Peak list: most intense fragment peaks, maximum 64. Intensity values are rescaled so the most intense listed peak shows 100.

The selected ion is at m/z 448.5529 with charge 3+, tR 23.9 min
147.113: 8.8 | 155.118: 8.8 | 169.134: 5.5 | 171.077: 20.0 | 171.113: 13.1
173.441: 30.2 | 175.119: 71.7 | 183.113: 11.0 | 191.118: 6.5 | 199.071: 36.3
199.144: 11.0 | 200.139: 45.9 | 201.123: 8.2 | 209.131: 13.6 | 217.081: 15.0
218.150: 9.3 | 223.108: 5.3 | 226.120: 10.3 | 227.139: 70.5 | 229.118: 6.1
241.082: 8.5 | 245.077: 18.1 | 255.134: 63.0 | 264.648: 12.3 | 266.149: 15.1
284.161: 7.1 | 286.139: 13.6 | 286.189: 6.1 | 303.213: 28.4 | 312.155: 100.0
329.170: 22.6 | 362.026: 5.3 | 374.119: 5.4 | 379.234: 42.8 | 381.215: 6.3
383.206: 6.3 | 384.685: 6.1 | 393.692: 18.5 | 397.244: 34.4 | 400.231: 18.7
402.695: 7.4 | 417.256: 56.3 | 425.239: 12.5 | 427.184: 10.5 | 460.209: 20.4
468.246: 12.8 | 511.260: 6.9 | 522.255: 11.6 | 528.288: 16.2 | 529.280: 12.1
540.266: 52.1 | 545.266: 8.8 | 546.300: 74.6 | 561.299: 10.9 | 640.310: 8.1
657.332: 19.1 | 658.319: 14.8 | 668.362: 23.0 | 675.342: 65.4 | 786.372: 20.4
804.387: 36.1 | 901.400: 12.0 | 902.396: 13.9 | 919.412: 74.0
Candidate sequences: {"[+26.0157]-LDGLDEEENKR": "90%"}
Bonds covered: 9 of 10
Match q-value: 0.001
Measured neutral mass: 1342.637 Da
Assigned peaks:
175.119  y1
303.213  y2
417.256  y3
209.131  y3^2
546.300  y4
675.342  y5
804.387  y6
402.695  y6^2
919.412  y7
460.209  y7^2
545.266  y9^2
255.134  b2
312.155  b3
425.239  b4
540.266  b5
286.189  y2-NH3
400.231  y3-NH3
528.288  y4-H2O
264.648  y4-H2O^2
657.332  y5-H2O
658.319  y5-NH3
329.170  y5-H2O^2
786.372  y6-H2O
393.692  y6-H2O^2
901.400  y7-H2O
522.255  b5-H2O
227.139  a2
284.161  a3
397.244  a4
171.113  internal GL
201.123  internal LD-CO
217.081  internal DE-CO
229.118  internal LD
245.077  internal DE
286.139  internal DGL
374.119  internal DEE

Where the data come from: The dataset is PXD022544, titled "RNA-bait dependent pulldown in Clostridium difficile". The biological source of the sample is Clostridioides difficile 630. The proteins underwent trypsin digestion. The peptide ions were fragmented by HCD; the mass spectrometer was Orbitrap Fusion.